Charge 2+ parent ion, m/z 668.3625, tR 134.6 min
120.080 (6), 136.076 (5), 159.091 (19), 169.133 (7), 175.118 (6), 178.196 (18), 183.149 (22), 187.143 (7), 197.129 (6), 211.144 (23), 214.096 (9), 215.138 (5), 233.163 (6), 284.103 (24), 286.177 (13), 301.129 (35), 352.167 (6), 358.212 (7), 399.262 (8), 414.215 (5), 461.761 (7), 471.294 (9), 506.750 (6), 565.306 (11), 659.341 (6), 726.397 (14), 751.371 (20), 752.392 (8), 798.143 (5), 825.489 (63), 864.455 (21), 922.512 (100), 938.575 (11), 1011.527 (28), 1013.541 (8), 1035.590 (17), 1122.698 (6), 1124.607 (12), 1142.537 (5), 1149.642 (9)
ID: WNLPVYFQIR
Certainty: high, 99%
Formula: C66H94N16O14
Precursor mass error: -2.3 ppm
Explained intensity: 43%
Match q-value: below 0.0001
Ions assigned:
120.080 6 imm. F
136.076 5 imm. Y
159.091 19 imm. W
169.133 7 int PV-28
175.118 6 y1
178.196 18 ?
183.149 22 ?
187.143 7 ?
197.129 6 int PV
211.144 23 ?
214.096 9 ?
215.138 5 ?
233.163 6 ?
284.103 24 b2-17
286.177 13 ?
301.129 35 b2
352.167 6 ?
358.212 7 ?
399.262 8 ?
414.215 5 b3
461.761 7 y7(2+)
471.294 9 ?
506.750 6 ?
565.306 11 ?
659.341 6 ?
726.397 14 y5
751.371 20 ?
752.392 8 ?
798.143 5 ?
825.489 63 ?
864.455 21 ?
922.512 100 y7
938.575 11 ?
1011.527 28 ?
1013.541 8 ?
1035.590 17 y8
1122.698 6 ?
1124.607 12 ?
1142.537 5 ?
1149.642 9 y9
Probable co-eluting peptide: LPIFIADAFTAR, charge 2, m/z 667.88; its peaks: b2 211.144, b4 471.294, y5 565.306, y7 751.371, y8 864.455, y9 1011.527, y10 1124.607

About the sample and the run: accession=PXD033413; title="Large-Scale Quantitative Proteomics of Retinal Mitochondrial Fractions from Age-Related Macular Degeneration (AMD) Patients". The sample was taken from Homo sapiens. Sample conditions: material: retinal pigment epithelium, organelle-enriched fraction; clinical group: no AMD (Minnesota Grading System stage 1). Protein cleavage by trypsin. Mass spectrometer: Orbitrap Fusion Lumos.